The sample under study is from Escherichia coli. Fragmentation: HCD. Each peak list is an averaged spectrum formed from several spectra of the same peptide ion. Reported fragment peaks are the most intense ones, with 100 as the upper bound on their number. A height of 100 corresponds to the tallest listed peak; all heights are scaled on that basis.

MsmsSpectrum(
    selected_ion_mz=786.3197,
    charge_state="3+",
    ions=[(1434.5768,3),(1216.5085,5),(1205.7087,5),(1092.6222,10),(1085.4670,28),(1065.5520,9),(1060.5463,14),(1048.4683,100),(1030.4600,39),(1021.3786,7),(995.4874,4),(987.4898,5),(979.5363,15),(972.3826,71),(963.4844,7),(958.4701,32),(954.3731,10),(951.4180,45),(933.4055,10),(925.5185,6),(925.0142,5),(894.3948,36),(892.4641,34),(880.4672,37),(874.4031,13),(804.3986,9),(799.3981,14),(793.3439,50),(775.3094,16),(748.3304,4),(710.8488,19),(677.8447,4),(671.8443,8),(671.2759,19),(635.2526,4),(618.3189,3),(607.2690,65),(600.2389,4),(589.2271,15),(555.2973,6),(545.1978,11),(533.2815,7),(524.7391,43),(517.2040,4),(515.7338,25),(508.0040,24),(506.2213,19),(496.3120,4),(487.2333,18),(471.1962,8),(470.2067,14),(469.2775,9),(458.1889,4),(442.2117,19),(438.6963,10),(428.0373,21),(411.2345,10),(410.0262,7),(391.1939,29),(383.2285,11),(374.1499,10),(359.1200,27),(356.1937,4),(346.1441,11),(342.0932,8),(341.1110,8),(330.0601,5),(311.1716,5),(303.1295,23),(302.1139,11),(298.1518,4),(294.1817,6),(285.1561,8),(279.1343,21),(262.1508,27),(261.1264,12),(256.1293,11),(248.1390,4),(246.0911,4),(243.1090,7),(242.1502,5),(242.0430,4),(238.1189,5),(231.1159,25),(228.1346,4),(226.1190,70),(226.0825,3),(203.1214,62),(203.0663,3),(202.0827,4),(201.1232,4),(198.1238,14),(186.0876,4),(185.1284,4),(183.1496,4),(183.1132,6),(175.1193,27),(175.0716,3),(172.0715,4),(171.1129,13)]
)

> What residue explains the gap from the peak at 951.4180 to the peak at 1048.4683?
Delta = 97.0503; match: proline (P) (residue mass 97.0528).

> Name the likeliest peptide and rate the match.
- MVDQDWMDSSNPGTWTDESR: 0.99

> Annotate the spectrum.
175.1193 [y1], 262.1508 [y2], 391.1939 [y3], 506.2213 [y4], 607.2690 [y5], 793.3439 [y6], 894.3948 [y7], 951.4180 [y8], 1048.4683 [y9], 524.7391 [y9++], 671.2759 [y17+++], 231.1159 [b2], 346.1441 [b3], 589.2271 [b5], 775.3094 [b6], 1021.3786 [b8], 438.6963 [y7-H2O++], 933.4055 [y8-H2O], 1030.4600 [y9-H2O], 515.7338 [y9-H2O++], 1434.5768 [y13-NH3], 203.1214 [a2], 175.0716 [int. SS], 202.0827 [int. SN], 203.0663 [int. DS], 238.1189 [int. PGT-H2O], 256.1293 [int. PGT], 302.1139 [int. DW], 359.1200 [int. DQD], 442.2117 [int. PGTW], 458.1889 [int. VDQD], 545.1978 [int. DQDW]